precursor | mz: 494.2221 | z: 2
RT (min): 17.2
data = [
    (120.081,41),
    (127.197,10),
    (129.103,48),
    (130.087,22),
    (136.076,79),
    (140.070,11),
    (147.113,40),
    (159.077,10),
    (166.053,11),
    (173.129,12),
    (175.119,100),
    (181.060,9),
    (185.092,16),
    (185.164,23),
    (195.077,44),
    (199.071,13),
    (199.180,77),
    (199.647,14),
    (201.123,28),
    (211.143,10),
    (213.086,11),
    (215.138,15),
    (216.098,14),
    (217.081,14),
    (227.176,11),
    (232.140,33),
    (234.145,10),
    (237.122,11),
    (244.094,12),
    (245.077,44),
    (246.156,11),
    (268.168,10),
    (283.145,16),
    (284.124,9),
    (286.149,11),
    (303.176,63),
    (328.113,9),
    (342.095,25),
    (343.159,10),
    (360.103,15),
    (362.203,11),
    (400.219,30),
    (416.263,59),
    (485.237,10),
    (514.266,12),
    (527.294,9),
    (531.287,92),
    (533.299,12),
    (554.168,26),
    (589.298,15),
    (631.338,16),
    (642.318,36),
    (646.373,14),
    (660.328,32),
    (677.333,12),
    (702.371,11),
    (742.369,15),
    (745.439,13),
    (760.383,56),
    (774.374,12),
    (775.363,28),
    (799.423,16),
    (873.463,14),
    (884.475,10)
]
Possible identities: {"[Gln->pyro-Glu]-QTDEDLQR": "99%"}
Elemental formula: C39H62N12O18 | Precursor error: -0.9 ppm | Bonds covered: 6 of 7 | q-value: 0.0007 | From protein: MAGUK p55 subfamily member 6 (Mpp6, A0A2B4S5T9) | Location: 493-500 | Order not shown by the fragments: Q1-T2
Ions assigned:
- 175.119: y1
- 185.092: a2
- 195.077: b2-H2O
- 213.086: b2
- 286.149: y2-NH3
- 303.176: y2
- 328.113: b3
- 342.095: internal DED-H2O
- 360.103: internal DED
- 416.263: y3
- 514.266: y4-NH3
- 531.287: y4
- 554.168: b5-H2O
- 642.318: y5-H2O
- 660.328: y5
- 775.363: y6

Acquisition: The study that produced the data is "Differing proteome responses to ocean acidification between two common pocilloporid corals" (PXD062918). Origin (species): Stylophora pistillata. Sample details: material: whole body tissue; treatment: seawater pCO2 ~480 ppm (control); time: 62 days; medium: seawater at 28 C; method: Q Exactive HF, label-free. Proteins were proteolysed with trypsin. Fragmentation | HCD.